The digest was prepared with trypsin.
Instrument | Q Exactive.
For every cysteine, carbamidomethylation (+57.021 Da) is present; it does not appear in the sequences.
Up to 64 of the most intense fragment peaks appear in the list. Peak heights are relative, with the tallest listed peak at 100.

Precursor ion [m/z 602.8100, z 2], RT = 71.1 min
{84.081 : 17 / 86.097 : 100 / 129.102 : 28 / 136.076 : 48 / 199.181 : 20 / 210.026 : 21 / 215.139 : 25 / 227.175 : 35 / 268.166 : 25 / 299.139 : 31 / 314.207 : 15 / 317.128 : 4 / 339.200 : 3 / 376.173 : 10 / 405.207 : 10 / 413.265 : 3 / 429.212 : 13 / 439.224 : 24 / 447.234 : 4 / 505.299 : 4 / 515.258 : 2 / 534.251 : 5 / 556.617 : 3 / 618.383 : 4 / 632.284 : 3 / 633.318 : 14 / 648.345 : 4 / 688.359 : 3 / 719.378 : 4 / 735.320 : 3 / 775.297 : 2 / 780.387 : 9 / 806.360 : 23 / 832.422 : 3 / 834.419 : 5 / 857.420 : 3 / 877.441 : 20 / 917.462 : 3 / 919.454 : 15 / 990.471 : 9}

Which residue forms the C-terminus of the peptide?
The residue is lysine (K).

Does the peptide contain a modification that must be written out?
No, none to report.

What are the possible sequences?
LTAIAQCWGGK
Confidence: 99%

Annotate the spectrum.
447.234 [y4], 735.320 [y6], 806.360 [y7], 919.454 [y8], 990.471 [y9], 215.139 [b2], 129.102 [y1-H2O], 268.166 [b3-H2O], 84.081 [imm K-NH3], 86.097 [imm L/I]

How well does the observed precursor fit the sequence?
m/z calculated: 602.8108. Resulting error: -1.3 ppm.

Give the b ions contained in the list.
b2.

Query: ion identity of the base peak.
The m/z 86.097 peak is imm L/I, meaning the immonium ion of leucine or isoleucine.

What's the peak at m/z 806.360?
At m/z 806.360 the ion is y7, which denotes the last 7 residues (AQCWGGK), charge 1+.